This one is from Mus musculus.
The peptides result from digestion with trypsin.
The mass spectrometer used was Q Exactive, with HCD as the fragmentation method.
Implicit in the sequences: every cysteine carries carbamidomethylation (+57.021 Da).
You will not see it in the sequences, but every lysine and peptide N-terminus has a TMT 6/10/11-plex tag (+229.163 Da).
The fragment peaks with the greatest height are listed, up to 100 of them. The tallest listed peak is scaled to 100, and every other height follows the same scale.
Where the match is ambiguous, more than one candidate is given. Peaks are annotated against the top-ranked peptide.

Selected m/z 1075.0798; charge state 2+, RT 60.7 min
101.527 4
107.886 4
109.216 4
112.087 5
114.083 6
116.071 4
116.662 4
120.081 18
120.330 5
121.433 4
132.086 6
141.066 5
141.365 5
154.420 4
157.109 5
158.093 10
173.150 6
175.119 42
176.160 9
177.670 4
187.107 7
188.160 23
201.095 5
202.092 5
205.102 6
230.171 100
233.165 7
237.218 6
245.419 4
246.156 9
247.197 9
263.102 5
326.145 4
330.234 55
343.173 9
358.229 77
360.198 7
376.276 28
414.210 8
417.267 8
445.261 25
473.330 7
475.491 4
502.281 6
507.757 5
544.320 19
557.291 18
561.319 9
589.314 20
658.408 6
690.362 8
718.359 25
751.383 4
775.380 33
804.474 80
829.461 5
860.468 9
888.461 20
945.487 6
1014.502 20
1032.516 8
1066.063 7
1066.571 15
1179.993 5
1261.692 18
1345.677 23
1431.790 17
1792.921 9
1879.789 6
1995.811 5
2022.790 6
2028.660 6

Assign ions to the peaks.
y1 (175.119) | y2 (246.156) | y3 (360.198) | y5 (544.320) | y7 (804.474) | y12 (1261.692) | y14 (1431.790) | b1 (358.229) | b2 (445.261) | b3 (502.281) | b4 (589.314) | b5 (718.359) | b6 (775.380) | b7 (888.461) | b8 (945.487) | b9 (1032.516) | b12 (1345.677) | y1-H2O (157.109) | y1-NH3 (158.093) | y3-NH3 (343.173) | y4-NH3 (414.210) | b9-H2O (1014.502) | a1 (330.234) | a2 (417.267) | a4 (561.319) | a5 (690.362) | a7 (860.468) | precursor-H2O^2+ (1066.063) | precursor-NH3^2+ (1066.571) | internal SV (187.107) | internal DF (263.102) | imm R-NH3 (112.087) | imm F (120.081) | tag ion (230.171)

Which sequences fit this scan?
QSGSEGLGSVVDFLLANAR (0.99)

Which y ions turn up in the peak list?
y1, y2, y3, y5, y7, y12 and y14.